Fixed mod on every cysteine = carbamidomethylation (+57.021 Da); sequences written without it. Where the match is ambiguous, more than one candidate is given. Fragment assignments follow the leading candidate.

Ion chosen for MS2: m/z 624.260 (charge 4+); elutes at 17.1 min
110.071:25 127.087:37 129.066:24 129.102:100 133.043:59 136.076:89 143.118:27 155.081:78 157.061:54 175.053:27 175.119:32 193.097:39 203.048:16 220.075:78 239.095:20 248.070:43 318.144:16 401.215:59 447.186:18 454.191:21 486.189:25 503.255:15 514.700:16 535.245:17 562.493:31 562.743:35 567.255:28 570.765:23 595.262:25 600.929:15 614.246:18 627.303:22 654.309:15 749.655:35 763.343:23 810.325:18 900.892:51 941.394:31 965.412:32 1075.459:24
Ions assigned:
110.071  immonium H
127.087  internal PG-28
133.043  a1
136.076  immonium Y
155.081  internal PG
175.119  y1
220.075  a2
248.070  b2
318.144  internal PGY
401.215  y3
447.186  internal PGYE
535.245  y8^2
562.493  y19^4
562.743  y19^4+i
570.765  y9^2
600.929  y15^3
627.303  y10^2
749.655  y19^3
810.325  y6-17
900.892  y15^2
941.394  y7
965.412  y16^2
1075.459  y18^2
Assignment: CSPGYEGSNCELAKNECHPER
Match probability: 0.99
Modified residues: only the fixed ones
Matched intensity: 64%
Protein: Vitamin K-dependent protein Z (PROZ, P22891)
Species: Homo sapiens
Order taken from the database: C1-S2, G4-Y5, G7-E11, N15-H18, P19-E20

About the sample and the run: The sample originates from Homo sapiens. Sample details: material: urine; clinical group: healthy; extract: protein fraction (ultrafiltration retentate, digested); fraction: fraction 7-9; method: LC-MS/MS, Q Exactive. Fragmentation by HCD.